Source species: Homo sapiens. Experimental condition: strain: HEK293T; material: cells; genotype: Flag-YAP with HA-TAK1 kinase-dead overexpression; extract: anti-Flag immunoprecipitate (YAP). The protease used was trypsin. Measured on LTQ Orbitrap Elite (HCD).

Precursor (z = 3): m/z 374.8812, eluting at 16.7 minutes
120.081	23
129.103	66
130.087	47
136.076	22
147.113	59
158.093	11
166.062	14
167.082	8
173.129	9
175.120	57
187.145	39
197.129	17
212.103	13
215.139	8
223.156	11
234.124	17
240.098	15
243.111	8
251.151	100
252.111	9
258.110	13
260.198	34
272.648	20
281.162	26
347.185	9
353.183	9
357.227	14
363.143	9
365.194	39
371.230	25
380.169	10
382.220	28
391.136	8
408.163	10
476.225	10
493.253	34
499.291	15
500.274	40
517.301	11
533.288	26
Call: LHNQLQELK - high, 99%
Mass error: +2.2 ppm
Source protein: Kinesin-like protein KIFC1 (KIFC1, Q9BW19)
Position in protein: 300-308
Measured neutral mass: 1121.622 Da
Interpreted peaks: y1-H2O (129.103), y1-NH3 (130.087), y1 (147.113), a2 (223.156), int QE-H2O (240.098), int NQ (243.111), b2 (251.151), int HN (252.111), int QE (258.110), y2 (260.198), b3-H2O (347.185), b3 (365.194), y3-H2O (371.230), int HNQ (380.169), b4-NH3 (476.225), b4 (493.253), y4-H2O (499.291), y4-NH3 (500.274), y4 (517.301)